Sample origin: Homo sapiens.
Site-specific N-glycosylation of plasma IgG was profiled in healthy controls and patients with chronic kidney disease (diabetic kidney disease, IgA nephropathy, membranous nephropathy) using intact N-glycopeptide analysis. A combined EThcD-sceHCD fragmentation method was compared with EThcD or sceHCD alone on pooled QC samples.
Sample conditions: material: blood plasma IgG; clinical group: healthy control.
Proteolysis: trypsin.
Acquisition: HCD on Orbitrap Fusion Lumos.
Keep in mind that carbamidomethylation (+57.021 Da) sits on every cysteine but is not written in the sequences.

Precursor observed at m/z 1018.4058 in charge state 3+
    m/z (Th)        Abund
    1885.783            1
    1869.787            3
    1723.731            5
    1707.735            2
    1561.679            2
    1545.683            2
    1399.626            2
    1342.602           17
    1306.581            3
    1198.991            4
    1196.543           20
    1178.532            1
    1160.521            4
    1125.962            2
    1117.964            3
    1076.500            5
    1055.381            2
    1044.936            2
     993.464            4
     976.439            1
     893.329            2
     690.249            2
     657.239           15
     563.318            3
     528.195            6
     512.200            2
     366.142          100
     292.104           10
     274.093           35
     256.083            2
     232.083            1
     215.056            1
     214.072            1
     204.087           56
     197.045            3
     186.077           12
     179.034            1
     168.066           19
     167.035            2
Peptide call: unidentified
Precursor neutral mass: 3052.196 Da